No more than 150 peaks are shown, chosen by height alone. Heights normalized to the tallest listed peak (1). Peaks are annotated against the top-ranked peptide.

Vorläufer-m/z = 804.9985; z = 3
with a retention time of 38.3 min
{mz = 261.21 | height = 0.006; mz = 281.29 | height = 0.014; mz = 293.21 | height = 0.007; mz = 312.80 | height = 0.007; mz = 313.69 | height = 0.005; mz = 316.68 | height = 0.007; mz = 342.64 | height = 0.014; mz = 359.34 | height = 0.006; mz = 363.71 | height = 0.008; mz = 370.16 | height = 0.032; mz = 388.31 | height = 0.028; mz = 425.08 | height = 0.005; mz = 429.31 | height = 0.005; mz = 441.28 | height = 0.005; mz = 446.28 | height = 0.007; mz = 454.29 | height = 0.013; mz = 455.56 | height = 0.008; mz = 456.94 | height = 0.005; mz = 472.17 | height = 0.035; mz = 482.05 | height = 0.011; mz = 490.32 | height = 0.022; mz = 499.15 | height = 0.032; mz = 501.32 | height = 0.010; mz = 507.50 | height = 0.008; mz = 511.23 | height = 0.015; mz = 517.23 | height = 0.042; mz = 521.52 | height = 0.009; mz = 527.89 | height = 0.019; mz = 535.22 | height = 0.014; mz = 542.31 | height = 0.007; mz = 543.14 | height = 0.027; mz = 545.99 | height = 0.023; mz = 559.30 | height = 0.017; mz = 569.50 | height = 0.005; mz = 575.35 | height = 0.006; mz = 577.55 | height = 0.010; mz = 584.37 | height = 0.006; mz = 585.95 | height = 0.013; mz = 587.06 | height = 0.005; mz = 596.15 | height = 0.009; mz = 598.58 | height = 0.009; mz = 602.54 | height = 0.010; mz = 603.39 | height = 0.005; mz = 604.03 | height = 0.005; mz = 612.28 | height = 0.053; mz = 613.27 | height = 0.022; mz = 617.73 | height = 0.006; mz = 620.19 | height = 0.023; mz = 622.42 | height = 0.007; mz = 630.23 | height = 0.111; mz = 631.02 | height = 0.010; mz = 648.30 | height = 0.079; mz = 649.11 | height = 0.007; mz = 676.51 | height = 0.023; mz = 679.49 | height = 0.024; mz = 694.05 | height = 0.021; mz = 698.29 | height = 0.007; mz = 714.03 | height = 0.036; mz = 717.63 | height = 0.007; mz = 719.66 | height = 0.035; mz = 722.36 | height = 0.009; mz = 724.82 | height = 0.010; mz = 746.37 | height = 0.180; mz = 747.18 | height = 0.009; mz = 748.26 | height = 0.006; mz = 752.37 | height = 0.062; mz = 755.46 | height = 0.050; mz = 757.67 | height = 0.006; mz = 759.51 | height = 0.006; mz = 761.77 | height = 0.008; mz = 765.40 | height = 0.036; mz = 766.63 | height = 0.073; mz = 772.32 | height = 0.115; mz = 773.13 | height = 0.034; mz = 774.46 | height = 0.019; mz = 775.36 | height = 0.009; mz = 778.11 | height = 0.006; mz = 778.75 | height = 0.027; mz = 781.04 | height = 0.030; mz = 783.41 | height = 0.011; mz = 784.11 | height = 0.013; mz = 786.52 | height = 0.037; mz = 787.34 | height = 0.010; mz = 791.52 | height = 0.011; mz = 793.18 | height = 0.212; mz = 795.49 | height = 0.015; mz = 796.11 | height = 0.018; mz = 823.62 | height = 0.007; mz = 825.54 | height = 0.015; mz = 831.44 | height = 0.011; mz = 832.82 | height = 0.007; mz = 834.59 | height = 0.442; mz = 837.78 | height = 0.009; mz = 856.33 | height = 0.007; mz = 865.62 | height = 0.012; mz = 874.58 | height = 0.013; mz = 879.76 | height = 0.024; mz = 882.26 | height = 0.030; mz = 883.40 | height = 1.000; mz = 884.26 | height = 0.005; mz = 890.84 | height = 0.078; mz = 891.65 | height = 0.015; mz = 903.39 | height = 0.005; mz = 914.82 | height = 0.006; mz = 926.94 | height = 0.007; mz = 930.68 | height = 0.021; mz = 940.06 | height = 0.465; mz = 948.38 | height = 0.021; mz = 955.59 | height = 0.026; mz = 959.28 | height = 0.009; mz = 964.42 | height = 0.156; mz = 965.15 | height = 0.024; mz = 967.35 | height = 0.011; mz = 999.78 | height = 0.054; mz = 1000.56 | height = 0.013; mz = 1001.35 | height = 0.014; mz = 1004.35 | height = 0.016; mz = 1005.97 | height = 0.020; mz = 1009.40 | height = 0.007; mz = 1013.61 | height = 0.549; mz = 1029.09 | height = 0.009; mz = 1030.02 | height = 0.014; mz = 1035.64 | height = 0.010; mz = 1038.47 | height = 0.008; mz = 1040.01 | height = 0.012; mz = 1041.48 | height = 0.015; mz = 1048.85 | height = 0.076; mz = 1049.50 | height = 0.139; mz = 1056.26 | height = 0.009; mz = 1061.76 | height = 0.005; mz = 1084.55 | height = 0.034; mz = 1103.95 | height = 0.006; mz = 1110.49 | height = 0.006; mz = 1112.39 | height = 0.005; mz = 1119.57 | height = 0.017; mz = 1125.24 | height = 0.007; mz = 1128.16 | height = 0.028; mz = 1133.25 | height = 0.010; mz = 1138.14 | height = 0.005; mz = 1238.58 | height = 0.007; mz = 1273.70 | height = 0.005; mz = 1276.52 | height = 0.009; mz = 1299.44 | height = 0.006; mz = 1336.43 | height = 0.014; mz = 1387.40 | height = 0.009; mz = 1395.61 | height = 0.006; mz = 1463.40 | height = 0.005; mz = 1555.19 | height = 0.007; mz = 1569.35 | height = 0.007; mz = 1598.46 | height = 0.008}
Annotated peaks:
- y15++, 883.40
- y16++, 940.06
- y17++, 1013.61
- y18++, 1048.85
- y19++, 1084.55
- y20++, 1128.16
- b5+, 388.31
- b7+, 648.30
- y16-H3PO4++, 890.84
- y17-H3PO4++, 964.42
- y20-H2O+++, 746.37
- b5-H2O+, 370.16
- b6-H2O+, 517.23
- b7-H2O+, 630.23
- y15-H3PO4++ or y14++, 834.59
- precursor-H3PO4+++, 772.32
- b7+ 13C, 649.11
Peptide candidates:
1. ASSAAFLPS(ph)DSEEGEEERPSHT (low)
2. ASSAAFLPSDS(ph)EEGEEERPSHT (very low)
The fragments leave the site open.
From protein: Meiosis 1 arrest protein (M1ap, Q9Z0E1) | Residues: 508-529 | Measured neutral mass: 2411.974 Da

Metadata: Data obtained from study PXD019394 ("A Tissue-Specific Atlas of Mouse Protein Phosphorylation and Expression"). Origin (species): Mus musculus. Sample conditions: run type: fraction series; material: testis; extract: phosphopeptides, SCX-IMAC enrichment; fraction: 7. The sample was digested using trypsin. Acquisition: CID on LTQ Orbitrap. Expect fragment mass errors of up to 0.5 m/z.